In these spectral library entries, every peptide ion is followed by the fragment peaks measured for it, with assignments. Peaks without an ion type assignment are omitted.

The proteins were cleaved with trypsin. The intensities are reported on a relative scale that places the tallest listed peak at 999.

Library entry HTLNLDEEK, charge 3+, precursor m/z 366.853
84.045	377	imm. E-18
84.082	528	imm. K-17
86.097	999	imm. L/I
87.056	235	imm. N
88.040	210	imm. D
102.056	139	imm. E
110.072	676	imm. H
129.103	576	y1-18
130.087	471	y1-17
147.113	529	y1
221.103	41	b2-18
239.114	606	b2
258.146	275	y2-18
276.156	202	y2
352.199	295	b3
387.189	477	y3-18
405.197	225	y3
438.243	47	a4
448.231	55	b4-18
466.241	575	b4
520.225	407	y4
Estimated confidence: 99%